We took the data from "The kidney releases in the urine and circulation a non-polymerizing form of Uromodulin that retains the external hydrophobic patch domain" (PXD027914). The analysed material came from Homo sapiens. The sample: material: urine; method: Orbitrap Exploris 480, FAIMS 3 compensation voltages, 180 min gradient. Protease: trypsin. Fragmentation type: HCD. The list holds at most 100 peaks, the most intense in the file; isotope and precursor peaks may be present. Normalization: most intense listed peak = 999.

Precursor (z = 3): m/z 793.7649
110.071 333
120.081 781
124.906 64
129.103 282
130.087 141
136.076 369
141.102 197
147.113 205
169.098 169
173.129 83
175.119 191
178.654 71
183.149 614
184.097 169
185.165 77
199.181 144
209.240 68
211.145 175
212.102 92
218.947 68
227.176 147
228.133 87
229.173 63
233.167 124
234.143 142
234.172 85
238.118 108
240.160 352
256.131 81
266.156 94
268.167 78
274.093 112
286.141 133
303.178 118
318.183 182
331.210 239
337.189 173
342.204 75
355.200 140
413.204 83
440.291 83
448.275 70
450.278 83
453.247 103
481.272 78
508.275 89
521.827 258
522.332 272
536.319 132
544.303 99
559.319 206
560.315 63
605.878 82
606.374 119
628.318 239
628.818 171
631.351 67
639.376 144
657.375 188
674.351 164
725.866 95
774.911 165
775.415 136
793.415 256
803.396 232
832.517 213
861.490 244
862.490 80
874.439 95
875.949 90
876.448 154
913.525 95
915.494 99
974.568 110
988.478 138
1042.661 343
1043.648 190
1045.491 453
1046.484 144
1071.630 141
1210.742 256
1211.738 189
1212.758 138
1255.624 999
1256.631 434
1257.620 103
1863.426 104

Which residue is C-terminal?
R = arginine.

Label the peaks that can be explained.
- 175.12: y1
- 331.21: y3
- 559.32: y5
- 674.35: y6
- 803.40: y7
- 874.44: y8
- 988.48: y9
- 1045.49: y10
- 1255.62: y12
- 628.32: y12++
- 227.18: b2
- 544.30: b5
- 657.38: b6
- 639.38: b6-H2O
- 199.18: a2
- 238.12: PGT-H2O internal
- 256.13: PGT internal
- 268.17: LPG internal
- 355.20: PGTV internal
- 453.25: PLGNA internal
- 628.82: y12++ M+1
- 1256.63: y12 M+1

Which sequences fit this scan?
ILESTLPGTVIPLGNAEDLDVGR
Est. probability: 99%

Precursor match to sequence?
The m/z should be 793.7637 in theory, so the error is +1.5 ppm.